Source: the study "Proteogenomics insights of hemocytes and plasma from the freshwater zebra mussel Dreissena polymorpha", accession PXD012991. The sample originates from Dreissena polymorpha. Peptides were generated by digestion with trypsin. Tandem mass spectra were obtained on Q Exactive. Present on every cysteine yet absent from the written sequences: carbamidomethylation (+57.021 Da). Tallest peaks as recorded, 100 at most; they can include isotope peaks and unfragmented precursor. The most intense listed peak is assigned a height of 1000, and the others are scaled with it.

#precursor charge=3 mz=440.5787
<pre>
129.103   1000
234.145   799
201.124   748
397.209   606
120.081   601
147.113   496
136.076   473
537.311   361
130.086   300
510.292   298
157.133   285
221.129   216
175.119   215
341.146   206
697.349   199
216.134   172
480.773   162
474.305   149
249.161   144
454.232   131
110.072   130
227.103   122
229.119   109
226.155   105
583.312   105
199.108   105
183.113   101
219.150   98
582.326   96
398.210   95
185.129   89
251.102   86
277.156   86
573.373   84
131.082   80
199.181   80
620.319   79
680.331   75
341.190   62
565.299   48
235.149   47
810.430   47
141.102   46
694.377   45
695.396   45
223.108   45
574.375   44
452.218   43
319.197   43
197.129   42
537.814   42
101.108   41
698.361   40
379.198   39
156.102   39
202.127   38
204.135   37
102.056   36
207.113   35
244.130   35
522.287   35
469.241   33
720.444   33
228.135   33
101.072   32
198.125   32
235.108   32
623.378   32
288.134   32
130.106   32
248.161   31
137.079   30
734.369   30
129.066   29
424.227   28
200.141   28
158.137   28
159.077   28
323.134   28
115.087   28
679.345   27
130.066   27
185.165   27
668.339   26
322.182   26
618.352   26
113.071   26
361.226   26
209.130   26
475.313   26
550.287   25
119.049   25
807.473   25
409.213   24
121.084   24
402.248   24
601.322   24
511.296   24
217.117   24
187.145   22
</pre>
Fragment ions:
y1 147.113
y2 234.145
y3 397.209
y3++ 199.108
y4 510.292
y5 623.378
b2 229.119
b5 583.312
b6 697.349
b7 810.430
y1-H2O 129.103
y1-NH3 130.086
y2-H2O 216.134
y2-NH3 217.117
y3-H2O 379.198
b5-H2O 565.299
b6-H2O 679.345
b6-NH3 680.331
a2 201.124
internal-NL-CO 200.141
internal-YS-CO 223.108
internal-KP 226.155
internal-PE 227.103
internal-NL 228.135
internal-LY-CO 249.161
internal-YS 251.102
internal-LY 277.156
internal-PEN-H2O 323.134
internal-PEN 341.146
internal-PENL 454.232
internal-KPEN 469.241
immonium K 101.108
immonium E 102.056
immonium Y 136.076
y1-H2O iso1 130.106
immonium Y iso1 137.079
a2 iso1 202.127
y2 iso1 235.149
y3 iso1 398.210
y4 iso1 511.296
Plausible peptides:
1) DLKPENLLYSK (0.99)
Chemical formula: C60H98N14O19 | Mass error: +0.8 ppm | Cleavages seen: 7 of 10 | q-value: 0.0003 | Measured neutral mass: 1318.714 Da